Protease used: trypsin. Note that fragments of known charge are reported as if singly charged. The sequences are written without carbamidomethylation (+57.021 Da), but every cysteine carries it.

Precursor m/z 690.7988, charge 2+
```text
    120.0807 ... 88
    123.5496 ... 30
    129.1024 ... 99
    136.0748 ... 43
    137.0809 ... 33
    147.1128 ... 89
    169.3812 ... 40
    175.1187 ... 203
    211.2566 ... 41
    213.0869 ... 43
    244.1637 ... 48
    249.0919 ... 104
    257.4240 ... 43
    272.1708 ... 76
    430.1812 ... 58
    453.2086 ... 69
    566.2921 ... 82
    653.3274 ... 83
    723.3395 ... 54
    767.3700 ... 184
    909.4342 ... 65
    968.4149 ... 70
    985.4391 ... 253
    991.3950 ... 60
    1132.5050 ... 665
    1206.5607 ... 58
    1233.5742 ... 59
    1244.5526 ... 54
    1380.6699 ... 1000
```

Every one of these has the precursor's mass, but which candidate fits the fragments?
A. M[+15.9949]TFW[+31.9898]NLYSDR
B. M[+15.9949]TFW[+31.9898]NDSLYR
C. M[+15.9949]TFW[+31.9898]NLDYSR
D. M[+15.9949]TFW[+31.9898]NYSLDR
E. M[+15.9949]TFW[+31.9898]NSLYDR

M[+15.9949]TFW[+31.9898]NSLYDR, candidate E.

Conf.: 0.90
Peak assignments: 1132.5050 -> y8, 985.4391 -> y7, 175.1187 -> y1, 767.3700 -> y6, 249.0919 -> b2, 120.0807 -> immonium F, 653.3274 -> y5, 566.2921 -> y4, 968.4149 -> y7-NH3, 453.2086 -> y3, 1233.5742 -> y9, 136.0748 -> immonium Y